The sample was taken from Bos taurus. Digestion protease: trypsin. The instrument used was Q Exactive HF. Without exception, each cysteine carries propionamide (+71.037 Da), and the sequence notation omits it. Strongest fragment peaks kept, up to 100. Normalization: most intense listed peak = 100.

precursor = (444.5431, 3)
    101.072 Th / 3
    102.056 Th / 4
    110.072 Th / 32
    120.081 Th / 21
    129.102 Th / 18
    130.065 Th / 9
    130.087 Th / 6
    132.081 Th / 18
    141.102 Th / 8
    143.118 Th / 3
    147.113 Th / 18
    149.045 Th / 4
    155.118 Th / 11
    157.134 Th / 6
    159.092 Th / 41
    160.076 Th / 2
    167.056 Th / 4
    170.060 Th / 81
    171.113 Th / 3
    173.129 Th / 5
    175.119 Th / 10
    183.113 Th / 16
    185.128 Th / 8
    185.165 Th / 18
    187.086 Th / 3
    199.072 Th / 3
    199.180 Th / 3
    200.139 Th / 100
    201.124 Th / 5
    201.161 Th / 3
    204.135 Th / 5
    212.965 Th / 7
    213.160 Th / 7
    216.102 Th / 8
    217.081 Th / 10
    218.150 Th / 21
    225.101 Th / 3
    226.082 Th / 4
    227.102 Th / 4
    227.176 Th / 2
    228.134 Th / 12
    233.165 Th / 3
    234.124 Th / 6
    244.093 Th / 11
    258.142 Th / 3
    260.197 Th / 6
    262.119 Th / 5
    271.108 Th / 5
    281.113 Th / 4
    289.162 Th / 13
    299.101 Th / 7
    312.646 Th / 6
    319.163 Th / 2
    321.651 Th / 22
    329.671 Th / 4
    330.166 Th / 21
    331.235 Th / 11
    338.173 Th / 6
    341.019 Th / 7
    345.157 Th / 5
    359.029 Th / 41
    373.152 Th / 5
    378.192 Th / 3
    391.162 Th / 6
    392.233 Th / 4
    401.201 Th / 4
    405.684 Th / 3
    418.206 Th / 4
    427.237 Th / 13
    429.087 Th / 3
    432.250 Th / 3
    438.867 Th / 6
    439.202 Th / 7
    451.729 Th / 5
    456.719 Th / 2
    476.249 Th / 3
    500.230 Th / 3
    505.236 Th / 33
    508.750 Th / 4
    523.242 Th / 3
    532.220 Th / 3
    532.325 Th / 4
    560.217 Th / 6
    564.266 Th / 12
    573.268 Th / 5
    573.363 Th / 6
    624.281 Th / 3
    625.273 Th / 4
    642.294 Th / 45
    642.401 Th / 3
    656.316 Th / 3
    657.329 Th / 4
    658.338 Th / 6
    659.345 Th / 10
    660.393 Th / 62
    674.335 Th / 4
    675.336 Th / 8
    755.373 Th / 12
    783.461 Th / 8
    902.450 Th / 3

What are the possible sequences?
WENFIHSENR - confident, 99%

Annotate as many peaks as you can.
102.056 immonium E
110.072 immonium H
120.081 immonium F
159.092 immonium W
175.119 y1
289.162 y2
312.646 y5-H2O++
321.651 y5++
373.152 internal ENF-H2O
378.192 y6++
391.162 internal ENF
405.684 b6-NH3++
418.206 y3
438.867 parent-NH3+++
439.202 parent-NH3+++ iso1
451.729 y7++
500.230 y8-NH3++
505.236 y4
508.750 y8++
560.217 b4-NH3
564.266 y9-H2O++
573.268 y9++
624.281 y5-H2O
625.273 y5-NH3
642.294 y5
755.373 y6
902.450 y7

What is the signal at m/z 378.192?
The peak at m/z 378.192 is the ion y6++, which here means the last 6 residues (IHSENR), charge 2+.

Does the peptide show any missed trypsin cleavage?
No, none.

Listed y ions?
y1, y2, y3, y4, y5, y6, y7, y8 and y9.